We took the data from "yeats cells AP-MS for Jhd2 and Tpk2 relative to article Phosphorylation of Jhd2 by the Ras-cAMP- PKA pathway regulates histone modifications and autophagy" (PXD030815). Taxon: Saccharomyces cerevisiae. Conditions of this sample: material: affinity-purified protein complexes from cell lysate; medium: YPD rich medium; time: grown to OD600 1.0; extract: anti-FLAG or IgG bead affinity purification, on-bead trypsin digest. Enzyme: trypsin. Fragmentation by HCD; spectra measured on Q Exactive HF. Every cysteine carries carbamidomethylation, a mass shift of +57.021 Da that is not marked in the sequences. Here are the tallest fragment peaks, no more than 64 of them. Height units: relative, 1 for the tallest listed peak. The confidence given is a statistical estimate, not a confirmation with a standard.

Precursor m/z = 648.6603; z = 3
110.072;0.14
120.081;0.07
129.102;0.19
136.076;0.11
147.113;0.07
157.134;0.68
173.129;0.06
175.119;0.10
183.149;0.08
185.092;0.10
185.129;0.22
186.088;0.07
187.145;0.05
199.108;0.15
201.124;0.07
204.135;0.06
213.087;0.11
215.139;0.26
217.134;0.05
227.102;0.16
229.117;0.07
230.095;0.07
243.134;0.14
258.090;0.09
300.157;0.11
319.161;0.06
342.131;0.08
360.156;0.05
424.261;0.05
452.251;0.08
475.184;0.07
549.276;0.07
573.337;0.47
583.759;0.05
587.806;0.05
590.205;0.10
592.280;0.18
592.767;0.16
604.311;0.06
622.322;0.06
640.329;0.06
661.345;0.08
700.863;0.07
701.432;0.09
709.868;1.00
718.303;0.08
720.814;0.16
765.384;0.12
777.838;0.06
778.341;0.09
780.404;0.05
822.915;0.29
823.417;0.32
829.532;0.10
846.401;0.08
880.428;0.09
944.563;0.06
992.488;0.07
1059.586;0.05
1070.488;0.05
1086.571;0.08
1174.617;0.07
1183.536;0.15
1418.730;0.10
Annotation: {"y12++": 709.868, "a2": 157.134, "y5": 573.337, "y14++ M+1": 823.417, "y14++": 822.915, "TL internal": 215.139, "b2": 185.129, "PE internal": 227.102, "PE-CO internal": 199.108, "y13-H2O++": 765.384, "DP internal": 213.087, "b3": 300.157, "PS internal": 185.092, "y1": 175.119, "y12": 1418.730, "y7": 829.532, "y6": 701.432, "y15++": 880.428, "PFDDDK internal": 718.303, "y11++": 661.345, "DPE internal": 342.131, "ID internal": 229.117, "ID-CO internal": 201.124, "y12-H2O++": 700.863, "y10": 1174.617, "immonium F": 120.081, "PFDD internal": 475.184, "y8": 944.563, "TL-CO internal": 187.145, "y10++": 587.806, "PFD internal": 360.156, "y9": 1059.586}
Likeliest peptide: AIDPEPFDDDKKPSTLR
Estimated confidence: very strong, 99%
Modified residues: none; Chemical formula: C85H134N22O30; Matched intensity: 65%; Cleavages seen: 11 of 16; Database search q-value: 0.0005; Species: Saccharomyces cerevisiae; Precursor neutral mass: 1942.959 Da; Order taken from the database: A1-I2, P4-E5, P13-L16